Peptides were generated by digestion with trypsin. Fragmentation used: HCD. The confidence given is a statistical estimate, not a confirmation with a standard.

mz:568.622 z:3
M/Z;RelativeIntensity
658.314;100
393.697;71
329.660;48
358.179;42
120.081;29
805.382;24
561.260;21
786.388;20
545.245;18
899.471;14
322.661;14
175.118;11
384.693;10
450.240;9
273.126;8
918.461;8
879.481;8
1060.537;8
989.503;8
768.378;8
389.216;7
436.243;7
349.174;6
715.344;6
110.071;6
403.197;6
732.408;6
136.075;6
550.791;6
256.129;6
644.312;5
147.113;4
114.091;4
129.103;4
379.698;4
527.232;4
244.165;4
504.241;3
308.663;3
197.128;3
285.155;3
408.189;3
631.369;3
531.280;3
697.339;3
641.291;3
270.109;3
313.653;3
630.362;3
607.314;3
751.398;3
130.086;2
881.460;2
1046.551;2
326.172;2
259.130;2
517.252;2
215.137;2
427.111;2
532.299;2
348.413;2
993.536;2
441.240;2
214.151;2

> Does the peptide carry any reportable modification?
Affirmative: acetylation on the N-terminus.

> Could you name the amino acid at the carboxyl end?
The residue is arginine (R).

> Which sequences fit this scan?
1. [Acetyl]-HLDHVAALFPGDVDR (99%)

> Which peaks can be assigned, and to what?
ion	m/z
Imm-H	110.071
Imm-F	120.081
y1	175.118
int. PGD	270.109
b4(2+)	273.126
b5-H2O(2+)	313.653
b5(2+)	322.661
y6(2+)	329.660
b6-H2O(2+)	349.174
b6(2+)	358.179
b7-H2O(2+)	384.693
y3	389.216
b7(2+)	393.697
y7(2+)	403.197
b3	408.189
b8-H2O(2+)	441.240
b8(2+)	450.240
y4	504.241
a4	517.252
b4-H2O	527.232
b4	545.245
y5	561.260
y6-NH3	641.291
b5	644.312
y6	658.314
b6-H2O	697.339
b6	715.344
b7-H2O	768.378
b7	786.388
y7	805.382
b8-H2O	881.460
b8	899.471
y8	918.461
y9	989.503
b9	1046.551
y10	1060.537

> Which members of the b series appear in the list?
b3, b4, b5, b6, b7, b8 and b9.

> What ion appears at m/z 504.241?
The signal at m/z 504.241 is annotated y4: the last 4 residues (DVDR), charge 1+.